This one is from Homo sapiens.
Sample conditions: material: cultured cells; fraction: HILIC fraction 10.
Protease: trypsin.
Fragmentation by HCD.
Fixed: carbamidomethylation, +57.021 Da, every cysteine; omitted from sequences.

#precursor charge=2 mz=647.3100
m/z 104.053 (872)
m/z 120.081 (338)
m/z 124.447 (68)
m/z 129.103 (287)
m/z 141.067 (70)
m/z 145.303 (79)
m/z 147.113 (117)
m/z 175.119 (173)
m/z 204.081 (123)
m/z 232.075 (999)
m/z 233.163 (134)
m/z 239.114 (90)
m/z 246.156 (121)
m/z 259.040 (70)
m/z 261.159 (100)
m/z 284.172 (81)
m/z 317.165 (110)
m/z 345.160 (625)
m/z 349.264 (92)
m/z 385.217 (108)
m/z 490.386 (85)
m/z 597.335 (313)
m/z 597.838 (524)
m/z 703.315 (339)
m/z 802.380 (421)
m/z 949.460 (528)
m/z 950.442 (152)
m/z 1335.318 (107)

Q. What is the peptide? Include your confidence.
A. {"[Carbamyl]-GMIFVCSATHK": "firm"}

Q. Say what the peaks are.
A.
232.075 b_2
104.053 imm M
345.160 b_3
949.460 y_8
802.380 y_7
703.315 y_6
120.081 imm F
129.103 y_1-18
233.163 IF-28 internal
204.081 a_2
147.113 y_1
317.165 a_3
385.217 y_3
261.159 IF internal
239.114 TH internal
284.172 y_2

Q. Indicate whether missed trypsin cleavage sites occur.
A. Count: 0.

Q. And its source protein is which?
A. Splicing factor 3B subunit 3 (SF3B3, Q15393), residues 284 to 294.

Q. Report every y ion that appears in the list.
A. y1, y2, y3, y6, y7 and y8.

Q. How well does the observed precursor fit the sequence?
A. The error is +3.8 ppm, given a calculated m/z of 647.3076.